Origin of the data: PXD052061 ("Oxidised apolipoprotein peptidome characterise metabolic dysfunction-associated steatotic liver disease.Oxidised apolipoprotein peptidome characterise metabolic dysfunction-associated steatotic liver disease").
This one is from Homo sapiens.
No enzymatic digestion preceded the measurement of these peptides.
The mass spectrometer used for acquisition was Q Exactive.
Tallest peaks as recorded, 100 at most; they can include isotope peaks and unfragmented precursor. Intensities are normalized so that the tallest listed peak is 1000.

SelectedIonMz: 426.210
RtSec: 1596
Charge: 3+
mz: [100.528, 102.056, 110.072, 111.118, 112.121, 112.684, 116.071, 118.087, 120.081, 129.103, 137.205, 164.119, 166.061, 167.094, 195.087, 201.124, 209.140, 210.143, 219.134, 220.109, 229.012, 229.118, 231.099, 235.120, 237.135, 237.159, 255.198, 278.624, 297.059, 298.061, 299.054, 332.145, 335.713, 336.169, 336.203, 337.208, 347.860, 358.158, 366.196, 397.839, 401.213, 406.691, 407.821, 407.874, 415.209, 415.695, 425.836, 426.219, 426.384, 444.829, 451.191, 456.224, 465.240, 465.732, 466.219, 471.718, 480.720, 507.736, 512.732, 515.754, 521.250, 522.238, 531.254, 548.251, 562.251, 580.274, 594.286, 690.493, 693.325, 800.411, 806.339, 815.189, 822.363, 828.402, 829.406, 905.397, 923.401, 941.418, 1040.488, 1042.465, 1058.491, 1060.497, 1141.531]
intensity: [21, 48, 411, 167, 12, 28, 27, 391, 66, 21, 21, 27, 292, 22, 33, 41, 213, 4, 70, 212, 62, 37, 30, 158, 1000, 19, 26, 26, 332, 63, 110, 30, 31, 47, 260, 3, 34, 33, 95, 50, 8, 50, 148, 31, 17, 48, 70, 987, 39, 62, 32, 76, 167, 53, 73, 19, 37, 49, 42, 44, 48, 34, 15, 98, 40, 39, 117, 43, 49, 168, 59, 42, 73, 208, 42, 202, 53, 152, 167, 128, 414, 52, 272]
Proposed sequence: VHVEEPHTETV
Est. probability: 95%
Formula: C55H85N15O20; Theoretical neutral mass: 1275.6095 Da; Share of listed intensity explained: 51%; Backbone bonds with an ion: 7 of 10; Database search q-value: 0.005; Source protein: Alpha-2-macroglobulin (A2M, P01023); Residues: 721-731; Species: Homo sapiens; Neutral mass: 1275.608 Da; Residues whose order the peaks leave open: V1-H2, P6-H7, T8-E9
Ions assigned: 102.056 = imm. E, 110.072 = imm. H, 118.087 = y1, 201.124 = y2-H2O, 209.140 = a2, 210.143 = a2 isotope, 219.134 = y2, 229.118 = int. VE, 231.099 = int. TE, 235.120 = int. PH, 237.135 = b2, 332.145 = int. TET, 336.169 = int. PHT, 336.203 = b3, 337.208 = b3 isotope, 358.158 = int. VEE, 406.691 = y7 2+, 456.224 = b8-H2O 2+, 465.240 = b4, 580.274 = b10 2+, 594.286 = b5, 800.411 = a7, 828.402 = b7, 829.406 = b7 isotope, 923.401 = y8-H2O, 941.418 = y8, 1040.488 = y9, 1058.491 = b9, 1141.531 = b10-H2O